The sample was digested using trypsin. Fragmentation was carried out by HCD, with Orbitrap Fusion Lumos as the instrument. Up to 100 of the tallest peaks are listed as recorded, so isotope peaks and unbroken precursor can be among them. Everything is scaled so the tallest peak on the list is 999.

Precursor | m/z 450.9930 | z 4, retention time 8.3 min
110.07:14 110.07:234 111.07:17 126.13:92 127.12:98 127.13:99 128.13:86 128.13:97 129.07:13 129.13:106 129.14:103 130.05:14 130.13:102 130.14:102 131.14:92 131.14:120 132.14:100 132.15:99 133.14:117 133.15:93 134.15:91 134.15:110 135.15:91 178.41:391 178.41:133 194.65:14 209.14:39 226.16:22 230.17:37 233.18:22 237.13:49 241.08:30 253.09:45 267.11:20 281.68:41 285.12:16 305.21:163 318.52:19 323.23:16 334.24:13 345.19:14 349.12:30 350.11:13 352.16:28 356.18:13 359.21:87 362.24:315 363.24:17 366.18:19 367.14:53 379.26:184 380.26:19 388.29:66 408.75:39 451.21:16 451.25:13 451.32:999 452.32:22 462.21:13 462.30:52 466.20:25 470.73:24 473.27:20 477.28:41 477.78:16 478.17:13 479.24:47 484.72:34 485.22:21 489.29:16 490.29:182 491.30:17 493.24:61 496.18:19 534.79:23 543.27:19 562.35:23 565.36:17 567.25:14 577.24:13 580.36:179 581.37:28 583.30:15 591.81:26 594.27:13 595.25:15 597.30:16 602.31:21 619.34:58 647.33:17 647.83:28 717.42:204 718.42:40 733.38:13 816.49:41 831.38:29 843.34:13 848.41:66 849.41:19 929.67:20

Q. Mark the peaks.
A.
| m/z | ion |
|---|---|
| 362.24 | b1+ |
| 110.07 | immonium H |
| 717.42 | y3+ |
| 490.29 | b2+ |
| 580.36 | y2+ |
| 305.21 | intact tag |
| 131.14 | tag reporter |
| 133.14 | tag reporter |
| 134.15 | tag reporter |
| 129.13 | tag reporter |
| 129.14 | tag reporter |
| 130.13 | tag reporter |
| 130.14 | tag reporter |
| 132.14 | tag reporter |
| 132.15 | tag reporter |
| 127.13 | tag reporter |
| 127.12 | tag reporter |
| 128.13 | tag reporter |
| 133.15 | tag reporter |
| 131.14 | tag reporter |
| 126.13 | tag reporter |
| 134.15 | tag reporter |
| 135.15 | tag reporter |
| 359.21 | y3++ |
| 128.13 | tag reporter |
| 848.41 | b5+ |
| 493.24 | b6++ |
| 619.34 | b3+ |
| 367.14 | int(NDH) |
| 462.30 | a2+ |
| 237.13 | int(HV) |
| 253.09 | int(DH) |
| 281.68 | y2-H2O++ |
| 816.49 | y4+ |
| 477.28 | y5++ |
| 718.42 | y3+ iso1 |
| 209.14 | int(HV-CO) |
| 408.75 | y4++ |
| 484.72 | b6-NH3++ |
| 831.38 | b5-NH3+ |
| 352.16 | int(DHV) |
| 581.37 | y2+ iso1 |
| 647.83 | y8-NH3++ |
| 591.81 | y7++ |
| 466.20 | int(NDHV) |
| 562.35 | y2-H2O+ |
| 534.79 | y6++ |
| 226.16 | y1++ |
| 602.31 | b3-NH3+ |
| 485.22 | b6-NH3++ iso1 |
| 267.11 | int(HE) |
| 473.27 | b2-NH3+ |
| 849.41 | b5+ iso1 |
| 366.18 | int(VHE) |
| 496.18 | int(ENDH) |
| 318.52 | y5+++ |
| 491.30 | b2+ iso1 |
| 363.24 | b1+ iso1 |
| 647.33 | y8-H2O++ |
| 111.07 | immonium H iso1 |
| 477.78 | y5++ iso1 |
| 583.30 | y7-NH3++ |
| 733.38 | b4+ |
| 334.24 | a1+ |

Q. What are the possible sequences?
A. (tmtpro)-GQENDHVHEK(tmtpro) (prob. 0.99)

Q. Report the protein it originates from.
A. Peptidyl-prolyl cis-trans isomerase G (PPIG, Q13427), residues 727 to 736.

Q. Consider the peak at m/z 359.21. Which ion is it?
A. m/z 359.21 is identified as y3++, representing the last 3 residues (HEK), charge 2+.

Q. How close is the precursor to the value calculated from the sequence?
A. Calc. m/z 450.9926, error +1.0 ppm.